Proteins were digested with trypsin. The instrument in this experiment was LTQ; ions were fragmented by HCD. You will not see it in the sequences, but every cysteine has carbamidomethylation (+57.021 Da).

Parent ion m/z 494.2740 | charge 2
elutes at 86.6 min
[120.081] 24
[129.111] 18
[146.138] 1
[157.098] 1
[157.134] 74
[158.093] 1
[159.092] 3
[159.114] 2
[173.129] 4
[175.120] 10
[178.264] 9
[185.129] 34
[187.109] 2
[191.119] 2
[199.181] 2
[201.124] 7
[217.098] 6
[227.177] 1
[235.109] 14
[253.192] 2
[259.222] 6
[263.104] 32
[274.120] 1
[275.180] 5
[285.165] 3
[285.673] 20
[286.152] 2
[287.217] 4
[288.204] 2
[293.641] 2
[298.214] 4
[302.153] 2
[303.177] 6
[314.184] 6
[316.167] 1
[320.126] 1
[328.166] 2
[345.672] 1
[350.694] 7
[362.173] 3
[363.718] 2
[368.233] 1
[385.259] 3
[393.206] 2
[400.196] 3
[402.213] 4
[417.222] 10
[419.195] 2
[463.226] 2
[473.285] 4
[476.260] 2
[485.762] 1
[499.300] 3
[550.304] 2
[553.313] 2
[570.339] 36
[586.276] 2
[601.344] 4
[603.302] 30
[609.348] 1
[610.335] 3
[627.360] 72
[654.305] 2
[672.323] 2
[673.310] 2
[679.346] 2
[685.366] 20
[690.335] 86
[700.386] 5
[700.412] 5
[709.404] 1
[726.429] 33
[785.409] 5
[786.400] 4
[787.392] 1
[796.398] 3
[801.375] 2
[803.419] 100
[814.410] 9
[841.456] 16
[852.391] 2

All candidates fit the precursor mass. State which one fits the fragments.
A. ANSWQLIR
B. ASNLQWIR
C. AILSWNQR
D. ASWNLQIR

Best fit: C
Count of matched b and y ions: 2 for A, 2 for B, 12 for C and 2 for D.

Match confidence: very high, 99%
Peak annotations: 157.134: a2, 158.093: y1-NH3, 159.092: immonium W, 173.129: internal-LS-CO, 175.120: y1, 185.129: b2, 199.181: internal-IL-CO, 201.124: internal-LS, 227.177: internal-IL, 274.120: internal-SW, 286.152: y2-NH3, 293.641: y4-NH3²⁺, 298.214: b3, 302.153: y4²⁺, 303.177: y2, 345.672: y5²⁺, 393.206: y6-H2O²⁺, 400.196: y3-NH3, 402.213: y6²⁺, 417.222: y3, 485.762: parent-NH3²⁺, 553.313: b5-H2O, 586.276: y4-NH3, 603.302: y4, 672.323: y5-H2O, 673.310: y5-NH3, 685.366: b6, 690.335: y5, 785.409: y6-H2O, 786.400: y6-NH3, 796.398: b7-NH3, 803.419: y6
Further peaks fit a co-eluting peptide: FDVGPGQLR (2+, m/z 494.77): 263.104: b2, 288.204: y2, 362.173: b3, 419.195: b4, 473.285: y4, 570.339: y5, 627.360: y6, 726.429: y7, 814.410: b8, 841.456: y8